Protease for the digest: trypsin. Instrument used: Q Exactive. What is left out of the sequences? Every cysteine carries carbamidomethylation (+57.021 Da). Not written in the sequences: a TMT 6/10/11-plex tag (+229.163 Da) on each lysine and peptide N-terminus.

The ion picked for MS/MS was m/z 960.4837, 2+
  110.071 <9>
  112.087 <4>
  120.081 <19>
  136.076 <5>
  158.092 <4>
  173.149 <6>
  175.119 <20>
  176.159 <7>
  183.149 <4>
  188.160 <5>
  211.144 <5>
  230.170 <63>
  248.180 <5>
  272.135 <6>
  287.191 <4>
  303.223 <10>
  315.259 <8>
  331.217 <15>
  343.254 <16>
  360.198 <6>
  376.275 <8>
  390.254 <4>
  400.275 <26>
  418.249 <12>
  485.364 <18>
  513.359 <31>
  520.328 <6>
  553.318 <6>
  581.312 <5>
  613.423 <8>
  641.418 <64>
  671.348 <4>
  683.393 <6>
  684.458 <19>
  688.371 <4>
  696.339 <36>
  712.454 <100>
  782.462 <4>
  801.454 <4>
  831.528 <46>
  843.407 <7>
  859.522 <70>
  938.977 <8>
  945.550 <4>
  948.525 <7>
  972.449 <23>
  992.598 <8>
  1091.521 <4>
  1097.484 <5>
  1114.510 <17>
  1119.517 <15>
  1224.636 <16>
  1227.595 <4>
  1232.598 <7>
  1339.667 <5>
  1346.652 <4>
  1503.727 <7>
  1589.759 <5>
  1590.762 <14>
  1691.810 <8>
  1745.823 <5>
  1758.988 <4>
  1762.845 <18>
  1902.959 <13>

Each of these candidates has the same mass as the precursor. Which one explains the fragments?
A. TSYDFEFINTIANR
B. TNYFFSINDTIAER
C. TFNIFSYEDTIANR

TSYDFEFINTIANR, listed as A.

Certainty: very strong
Fragment ions:
112.087: immonium R-NH3
120.081: immonium F
136.076: immonium Y
158.092: y1-NH3
175.119: y1
230.170: whole tag
272.135: y2-NH3
303.223: a1
331.217: b1
360.198: y3
390.254: a2
418.249: b2
553.318: a3
581.312: b3
671.348: y6-NH3
688.371: y6
696.339: b4
801.454: y7
843.407: b5
948.525: y8
972.449: b6
1091.521: a7
1119.517: b7
1224.636: y10
1232.598: b8
1339.667: y11
1346.652: b9
1589.759: y13